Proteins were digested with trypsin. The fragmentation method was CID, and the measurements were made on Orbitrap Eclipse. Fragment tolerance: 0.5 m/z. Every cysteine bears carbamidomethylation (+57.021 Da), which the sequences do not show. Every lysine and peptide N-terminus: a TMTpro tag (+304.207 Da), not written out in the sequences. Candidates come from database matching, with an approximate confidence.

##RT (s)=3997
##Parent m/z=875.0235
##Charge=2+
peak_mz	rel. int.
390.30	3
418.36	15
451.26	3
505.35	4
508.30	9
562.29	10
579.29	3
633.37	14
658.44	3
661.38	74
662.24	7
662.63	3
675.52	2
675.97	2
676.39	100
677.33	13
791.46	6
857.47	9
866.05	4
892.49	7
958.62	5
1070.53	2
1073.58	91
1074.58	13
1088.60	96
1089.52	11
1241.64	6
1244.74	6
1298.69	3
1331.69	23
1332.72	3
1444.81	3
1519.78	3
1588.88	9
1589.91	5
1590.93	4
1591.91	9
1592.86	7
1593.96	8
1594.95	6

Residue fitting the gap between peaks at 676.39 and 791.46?
Gap 115.07: aspartate (D), residue mass 115.03.

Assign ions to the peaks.
451.26 (y1); 508.30 (y2); 579.29 (y3); 676.39 (y4); 791.46 (y5); 892.49 (y6); 1088.60 (y8); 1244.74 (y10); 1331.69 (y11); 418.36 (b1); 505.35 (b2); 562.29 (b3); 661.38 (b4); 857.47 (b6); 958.62 (b7); 1073.58 (b8); 1241.64 (b10); 1298.69 (b11); 658.44 (y4-H2O); 1070.53 (y8-H2O); 390.30 (a1); 633.37 (a4); 866.05 (precursor-H2O^2); 662.24 (b4 iso1); 677.33 (y4 iso1); 1074.58 (b8 iso1); 1089.52 (y8 iso1); 1332.72 (y11 iso1)

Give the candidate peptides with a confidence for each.
ISGVPVTDPAGK
How sure: high

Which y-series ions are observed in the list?
y1, y2, y3, y4, y5, y6, y8, y10 and y11.

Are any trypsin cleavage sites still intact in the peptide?
None were missed.